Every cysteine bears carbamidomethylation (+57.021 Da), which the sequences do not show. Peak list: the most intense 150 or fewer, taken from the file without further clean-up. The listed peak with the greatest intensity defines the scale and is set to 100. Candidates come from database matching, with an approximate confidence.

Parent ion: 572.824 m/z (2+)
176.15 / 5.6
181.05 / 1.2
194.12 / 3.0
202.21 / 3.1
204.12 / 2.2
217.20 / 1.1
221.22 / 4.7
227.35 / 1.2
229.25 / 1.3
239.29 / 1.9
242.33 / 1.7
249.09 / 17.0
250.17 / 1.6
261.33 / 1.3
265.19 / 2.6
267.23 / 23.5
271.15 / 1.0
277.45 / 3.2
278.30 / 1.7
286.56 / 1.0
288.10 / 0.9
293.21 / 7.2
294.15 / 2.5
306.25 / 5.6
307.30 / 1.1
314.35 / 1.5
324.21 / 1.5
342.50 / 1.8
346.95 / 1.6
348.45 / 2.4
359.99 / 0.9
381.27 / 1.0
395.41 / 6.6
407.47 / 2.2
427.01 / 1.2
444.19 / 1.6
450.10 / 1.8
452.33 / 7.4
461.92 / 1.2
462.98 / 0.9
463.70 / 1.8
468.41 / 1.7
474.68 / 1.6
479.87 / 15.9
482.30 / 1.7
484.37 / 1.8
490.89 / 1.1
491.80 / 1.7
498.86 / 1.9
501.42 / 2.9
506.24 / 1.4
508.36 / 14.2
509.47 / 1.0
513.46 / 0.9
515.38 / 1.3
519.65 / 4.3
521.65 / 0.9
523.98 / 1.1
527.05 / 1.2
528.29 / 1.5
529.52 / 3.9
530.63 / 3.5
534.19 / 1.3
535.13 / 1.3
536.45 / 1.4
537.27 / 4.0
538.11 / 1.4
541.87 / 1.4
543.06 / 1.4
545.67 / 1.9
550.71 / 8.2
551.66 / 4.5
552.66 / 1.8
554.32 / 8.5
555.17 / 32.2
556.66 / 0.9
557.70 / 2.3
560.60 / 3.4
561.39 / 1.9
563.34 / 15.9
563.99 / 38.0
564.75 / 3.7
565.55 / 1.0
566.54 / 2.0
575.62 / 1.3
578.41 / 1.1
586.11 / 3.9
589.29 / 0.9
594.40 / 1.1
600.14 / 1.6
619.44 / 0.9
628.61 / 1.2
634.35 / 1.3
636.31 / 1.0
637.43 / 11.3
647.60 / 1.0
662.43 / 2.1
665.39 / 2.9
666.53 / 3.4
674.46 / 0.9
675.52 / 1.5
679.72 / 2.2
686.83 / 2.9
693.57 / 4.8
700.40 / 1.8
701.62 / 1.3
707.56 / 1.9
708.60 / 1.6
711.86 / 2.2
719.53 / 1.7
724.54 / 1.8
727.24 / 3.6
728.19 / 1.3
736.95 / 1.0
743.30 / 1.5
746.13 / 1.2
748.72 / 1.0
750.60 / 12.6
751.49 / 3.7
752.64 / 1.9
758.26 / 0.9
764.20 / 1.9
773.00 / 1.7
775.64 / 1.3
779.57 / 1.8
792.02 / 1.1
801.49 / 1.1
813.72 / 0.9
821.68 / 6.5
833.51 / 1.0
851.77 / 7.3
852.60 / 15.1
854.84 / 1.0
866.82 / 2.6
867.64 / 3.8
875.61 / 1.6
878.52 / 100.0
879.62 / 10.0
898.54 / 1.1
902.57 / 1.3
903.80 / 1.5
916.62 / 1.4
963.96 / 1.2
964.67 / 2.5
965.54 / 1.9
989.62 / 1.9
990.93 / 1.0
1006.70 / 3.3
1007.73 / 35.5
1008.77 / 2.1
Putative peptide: HEGALETLLR(+6.02)
Conf.: near certain, 99%
Also possible: none found
Calculated mass: 1143.6344 Da; Share of listed intensity explained: 46%; Bonds covered: 6 of 9; From protein: Programmed cell death 6-interacting protein (Pdcd6ip, Q9WU78); Protein positions: 61-70; Species: Mus musculus; Observed mass: 1143.633 Da; Residues whose order the peaks leave open: L5-T7
Annotation: 249.09 b2-H2O; 267.23 b2; 306.25 b3-H2O; 395.41 b4; 407.47 y3; 508.36 b5 or y4; 563.99 p-H2O++; 637.43 b6 or y5; 750.60 y6; 751.49 y6 isotope; 821.68 y7; 878.52 y8; 879.62 y8 isotope; 964.67 b9; 965.54 b9 isotope; 1007.73 y9; 1008.77 y9 isotope

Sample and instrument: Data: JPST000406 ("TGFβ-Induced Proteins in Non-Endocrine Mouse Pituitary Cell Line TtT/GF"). Organism of origin: Mus musculus. Sample details: strain: TtT/GF; material: cultured cells; silac mix: vehicle (light) and SB431542 TGFβ receptor I inhibitor (heavy); fraction: fraction 7. The proteins underwent trypsin digestion. The instrument in this experiment was LTQ Orbitrap. Low-resolution MS/MS; allow 0.5 m/z on fragment masses.